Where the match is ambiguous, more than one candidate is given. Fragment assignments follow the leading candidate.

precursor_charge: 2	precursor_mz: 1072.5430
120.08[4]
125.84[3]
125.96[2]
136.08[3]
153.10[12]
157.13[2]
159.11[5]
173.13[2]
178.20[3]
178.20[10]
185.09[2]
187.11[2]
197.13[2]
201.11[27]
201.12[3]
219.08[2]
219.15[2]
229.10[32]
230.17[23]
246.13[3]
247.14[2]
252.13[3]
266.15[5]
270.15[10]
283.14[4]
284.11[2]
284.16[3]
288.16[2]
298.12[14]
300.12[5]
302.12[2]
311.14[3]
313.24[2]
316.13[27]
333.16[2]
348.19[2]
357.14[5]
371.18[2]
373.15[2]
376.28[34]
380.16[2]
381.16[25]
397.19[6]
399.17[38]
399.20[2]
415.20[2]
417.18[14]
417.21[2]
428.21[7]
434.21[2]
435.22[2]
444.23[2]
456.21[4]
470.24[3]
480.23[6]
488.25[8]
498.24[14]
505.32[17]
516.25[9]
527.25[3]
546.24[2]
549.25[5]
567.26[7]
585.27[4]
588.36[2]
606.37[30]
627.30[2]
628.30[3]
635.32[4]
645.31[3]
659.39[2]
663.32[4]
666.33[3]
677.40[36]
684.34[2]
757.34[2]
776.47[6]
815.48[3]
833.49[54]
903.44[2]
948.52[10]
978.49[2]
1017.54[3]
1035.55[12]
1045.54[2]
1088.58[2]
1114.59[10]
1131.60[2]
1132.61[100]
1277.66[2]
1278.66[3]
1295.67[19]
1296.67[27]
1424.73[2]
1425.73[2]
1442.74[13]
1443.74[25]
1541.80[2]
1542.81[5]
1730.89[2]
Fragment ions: y1 = 376.28, y2 = 505.32, y3 = 606.37, y4 = 677.40, y5 = 776.47, y6 = 833.49, y7 = 948.52, y8 = 1035.55, y9 = 1132.61, y10 = 1295.67, y11 = 1442.74, y12 = 1541.80, b2 = 187.11, b3 = 284.16, b4 = 415.20, y3-H2O = 588.36, y4-H2O = 659.39, y6-H2O = 815.48, y8-H2O = 1017.54, y9-H2O = 1114.59, y10-H2O = 1277.66, y11-H2O = 1424.73, b3-H2O = 266.15, b4-H2O = 397.19, b6-H2O = 585.27, b7-H2O = 684.34, a2 = 159.11, int TV-CO = 173.13, int PS = 185.09, int VP = 197.13, int PM-CO = 201.11, int TV = 201.12, int MS = 219.08, int VF-CO = 219.15, int PM = 229.10, int VF = 247.14, int STV-H2O = 270.15, int FY-CO = 283.14, int STV = 288.16, int PMS-H2O = 298.12, int PSD = 300.12, int FY = 311.14, int PMS = 316.13, int TVF = 348.19, int PSDG = 357.14, int PMST = 417.18, int STVF = 435.22, int PSDGV = 456.21, int PMSTV = 516.25, int PSDGVA = 527.25, int PMSTVF = 663.32, imm. F = 120.08, imm. Y = 136.08, intact tag = 230.17, y10-H2O isotope = 1278.66, y10 isotope = 1296.67, y11-H2O isotope = 1425.73
Matches:
1. SVPMSTVFYPSDGVATEK(tmt) (confidence 0.85)
2. SVPMTSVFYPSDGVATEK(tmt) (confidence 0.10)
Modified residues: a TMT 6/10/11-plex tag on K18 | Formula: C93[13C]4H151N20[15N]O31S | Mass error: +0.2 ppm | Backbone bonds with an ion: 15 of 17 | Protein match: Transketolase (Tkt, P40142) | Position in protein: 439-456 | Species: Mus musculus | Order not fixed by the main ion series: S1-V2, S5-T6

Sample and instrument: The sample was sourced from Mus musculus. The proteins had been digested by trypsin. The peptide ions were fragmented by HCD; the mass spectrometer was Orbitrap Fusion Lumos.